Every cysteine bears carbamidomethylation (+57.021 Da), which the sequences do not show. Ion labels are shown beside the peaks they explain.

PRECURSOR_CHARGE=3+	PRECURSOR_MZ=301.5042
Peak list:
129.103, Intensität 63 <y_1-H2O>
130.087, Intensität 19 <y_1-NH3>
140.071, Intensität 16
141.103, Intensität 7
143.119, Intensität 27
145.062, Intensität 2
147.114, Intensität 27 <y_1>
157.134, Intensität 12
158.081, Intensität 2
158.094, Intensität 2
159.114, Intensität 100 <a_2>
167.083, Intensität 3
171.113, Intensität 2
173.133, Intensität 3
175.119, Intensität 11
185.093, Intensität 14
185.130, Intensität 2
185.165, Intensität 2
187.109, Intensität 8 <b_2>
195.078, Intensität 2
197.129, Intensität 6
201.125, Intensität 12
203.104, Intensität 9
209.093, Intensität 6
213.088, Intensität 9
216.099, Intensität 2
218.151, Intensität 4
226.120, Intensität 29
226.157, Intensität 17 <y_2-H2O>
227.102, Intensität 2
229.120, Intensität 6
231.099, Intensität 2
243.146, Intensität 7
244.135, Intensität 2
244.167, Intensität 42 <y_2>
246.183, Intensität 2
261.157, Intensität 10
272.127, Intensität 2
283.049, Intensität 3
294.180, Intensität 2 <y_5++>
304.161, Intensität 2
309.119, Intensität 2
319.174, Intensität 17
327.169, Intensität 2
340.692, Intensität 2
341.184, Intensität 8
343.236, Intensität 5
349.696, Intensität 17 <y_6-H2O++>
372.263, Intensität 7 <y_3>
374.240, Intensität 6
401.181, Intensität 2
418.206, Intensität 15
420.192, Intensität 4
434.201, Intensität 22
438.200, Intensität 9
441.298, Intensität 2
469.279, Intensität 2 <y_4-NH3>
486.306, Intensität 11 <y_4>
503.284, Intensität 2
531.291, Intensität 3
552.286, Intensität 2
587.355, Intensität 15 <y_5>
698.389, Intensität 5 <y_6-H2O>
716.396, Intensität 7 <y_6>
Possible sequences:
1. SVETNKPK	0.99
Modified residues: none; Elemental formula: C38H67N11O14; Theoretical neutral mass: 901.4869 Da; Precursor mass error: +4.3 ppm; Explained intensity: 52%; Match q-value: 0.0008; Measured neutral mass: 901.491 Da

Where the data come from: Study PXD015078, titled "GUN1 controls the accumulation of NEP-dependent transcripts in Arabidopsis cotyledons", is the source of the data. Organism: Arabidopsis thaliana. Protease: trypsin. The measurements were made on Q Exactive.